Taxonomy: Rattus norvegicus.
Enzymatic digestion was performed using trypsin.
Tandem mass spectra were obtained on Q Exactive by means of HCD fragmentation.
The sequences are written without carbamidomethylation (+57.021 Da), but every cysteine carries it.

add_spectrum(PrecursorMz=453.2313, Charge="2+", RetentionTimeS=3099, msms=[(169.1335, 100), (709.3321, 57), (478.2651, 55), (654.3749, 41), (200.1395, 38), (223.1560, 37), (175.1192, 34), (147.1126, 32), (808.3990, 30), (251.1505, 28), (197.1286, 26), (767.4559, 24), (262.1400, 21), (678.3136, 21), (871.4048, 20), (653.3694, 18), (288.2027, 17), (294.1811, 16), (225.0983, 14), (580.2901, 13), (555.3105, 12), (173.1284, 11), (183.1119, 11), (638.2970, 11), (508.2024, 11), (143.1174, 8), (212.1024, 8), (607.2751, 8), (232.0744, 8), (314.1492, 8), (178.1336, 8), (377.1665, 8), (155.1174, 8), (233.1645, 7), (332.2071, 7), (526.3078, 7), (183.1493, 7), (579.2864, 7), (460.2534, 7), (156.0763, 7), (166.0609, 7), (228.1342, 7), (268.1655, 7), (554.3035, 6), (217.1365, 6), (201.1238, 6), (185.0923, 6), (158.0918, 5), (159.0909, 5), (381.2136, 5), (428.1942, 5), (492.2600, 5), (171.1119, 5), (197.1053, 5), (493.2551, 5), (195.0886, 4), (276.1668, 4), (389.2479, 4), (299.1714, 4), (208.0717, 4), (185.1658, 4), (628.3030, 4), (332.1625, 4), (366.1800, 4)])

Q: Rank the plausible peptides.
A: PVACPSFK (confidence 99%)

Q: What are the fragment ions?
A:
169.1335  a2
709.3321  y6
478.2651  y4
147.1126  y1
808.3990  y7
197.1286  b2
294.1811  y2
638.2970  y5
314.1492  PSF-H2O internal
460.2534  y4-H2O
268.1655  b3
381.2136  y3
428.1942  b4
332.1625  PSF internal

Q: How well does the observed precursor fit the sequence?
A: +0.4 ppm, based on a calculated m/z of 453.2311.